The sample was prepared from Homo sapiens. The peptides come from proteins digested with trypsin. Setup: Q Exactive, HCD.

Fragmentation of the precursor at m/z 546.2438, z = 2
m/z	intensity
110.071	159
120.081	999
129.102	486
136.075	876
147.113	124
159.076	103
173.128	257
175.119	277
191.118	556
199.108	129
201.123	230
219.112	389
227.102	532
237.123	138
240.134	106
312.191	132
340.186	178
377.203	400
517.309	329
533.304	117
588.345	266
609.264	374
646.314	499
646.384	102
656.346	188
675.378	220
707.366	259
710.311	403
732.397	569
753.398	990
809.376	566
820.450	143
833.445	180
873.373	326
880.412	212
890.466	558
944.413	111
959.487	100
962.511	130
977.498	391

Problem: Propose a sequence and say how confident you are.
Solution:
1. FAYTGTEM[Oxidation]R, probability 0.99

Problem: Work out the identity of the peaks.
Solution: 120.081 (imm(F)); 136.075 (imm(Y)); 175.119 (y1); 191.118 (a2); 219.112 (b2); 609.264 (y5); 646.314 (y6-CH4SO); 710.311 (y6); 809.376 (y7-CH4SO); 873.373 (y7); 880.412 (y8-CH4SO); 944.413 (y8)
Probably mixed in: LSGTGSAGATIR (2+), giving 201.123 (b2); 517.309 (y5); 588.345 (y6); 675.378 (y7); 732.397 (y8); 833.445 (y9); 890.466 (y10); 977.498 (y11)